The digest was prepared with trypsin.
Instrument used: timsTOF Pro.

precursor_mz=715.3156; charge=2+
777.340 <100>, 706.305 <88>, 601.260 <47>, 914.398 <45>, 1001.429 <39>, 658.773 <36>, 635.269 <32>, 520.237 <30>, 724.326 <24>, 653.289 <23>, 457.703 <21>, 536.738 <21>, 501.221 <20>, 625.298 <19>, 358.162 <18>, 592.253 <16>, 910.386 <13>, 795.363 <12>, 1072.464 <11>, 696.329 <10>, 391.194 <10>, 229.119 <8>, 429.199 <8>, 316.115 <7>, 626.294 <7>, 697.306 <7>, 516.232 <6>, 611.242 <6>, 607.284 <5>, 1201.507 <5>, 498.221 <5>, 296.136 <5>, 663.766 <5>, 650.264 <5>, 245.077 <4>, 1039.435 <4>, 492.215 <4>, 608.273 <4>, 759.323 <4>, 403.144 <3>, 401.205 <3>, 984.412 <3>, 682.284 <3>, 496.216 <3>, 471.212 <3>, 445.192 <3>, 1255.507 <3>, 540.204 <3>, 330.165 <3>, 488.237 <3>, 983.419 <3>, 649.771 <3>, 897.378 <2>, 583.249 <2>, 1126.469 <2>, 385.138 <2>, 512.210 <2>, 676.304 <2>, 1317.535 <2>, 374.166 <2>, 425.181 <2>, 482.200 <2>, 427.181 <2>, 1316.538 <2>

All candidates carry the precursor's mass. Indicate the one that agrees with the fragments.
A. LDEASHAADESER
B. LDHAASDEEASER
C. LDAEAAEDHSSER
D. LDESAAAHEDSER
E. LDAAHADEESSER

A, that is, LDEASHAADESER.

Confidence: 99%
Fragment assignments:
y3 391.194
y4 520.237
y5 635.269
y6 706.305
y7 777.340
y8 914.398
y8++ 457.703
y9 1001.429
y9++ 501.221
y10 1072.464
y10++ 536.738
y11 1201.507
y11++ 601.260
y12 1316.538
y12++ 658.773
b2 229.119
b3 358.162
b4 429.199
b5 516.232
b6 653.289
b7 724.326
b8 795.363
b9 910.386
b10 1039.435
b11 1126.469
b12 1255.507
y3-NH3 374.166
y7-H2O 759.323
y8-NH3 897.378
y9-H2O 983.419
y9-NH3 984.412
y9-H2O++ 492.215
y11-H2O++ 592.253
y12-H2O++ 649.771
y12-NH3++ 650.264
b5-H2O 498.221
a3 330.165
a4 401.205
a5 488.237
a6 625.298
a7 696.329
internal-DE 245.077
internal-ASH 296.136
internal-DEA 316.115
internal-DEAS 403.144
internal-EASH 425.181
y12 M+1 1317.535